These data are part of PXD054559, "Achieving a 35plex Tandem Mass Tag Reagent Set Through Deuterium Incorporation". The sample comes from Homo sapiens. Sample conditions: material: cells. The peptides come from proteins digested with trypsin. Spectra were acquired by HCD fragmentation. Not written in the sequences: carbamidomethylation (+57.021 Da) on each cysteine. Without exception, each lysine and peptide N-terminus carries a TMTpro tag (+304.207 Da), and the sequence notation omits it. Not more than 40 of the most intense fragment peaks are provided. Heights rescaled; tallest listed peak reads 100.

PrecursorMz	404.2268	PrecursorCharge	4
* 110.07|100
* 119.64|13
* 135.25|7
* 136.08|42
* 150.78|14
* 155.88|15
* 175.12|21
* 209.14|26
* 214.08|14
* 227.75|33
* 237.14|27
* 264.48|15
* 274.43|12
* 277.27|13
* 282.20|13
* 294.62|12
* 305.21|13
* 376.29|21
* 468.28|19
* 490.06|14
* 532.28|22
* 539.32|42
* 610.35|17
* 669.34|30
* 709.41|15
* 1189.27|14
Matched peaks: {"110.07": "H immonium", "136.08": "Y immonium", "539.32": "b2", "669.34": "y6", "237.14": "internal VH", "209.14": "internal VH-CO", "532.28": "y5", "175.12": "y1", "468.28": "b1", "610.35": "b3", "709.41": "b4", "305.21": "cleaved tag"}
Top hit: YAAVHVHTNAAR (0.99)
Modifications: only the fixed ones; Elemental formula: C65[13C]7H113N21[15N]2O19; Monoisotopic mass: 1612.8759 Da; Mass error: +1.4 ppm; Cleavages seen: 7 of 11; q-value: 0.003; Protein: Protein phosphatase 1F (PPM1F, P49593); Position in protein: 208-219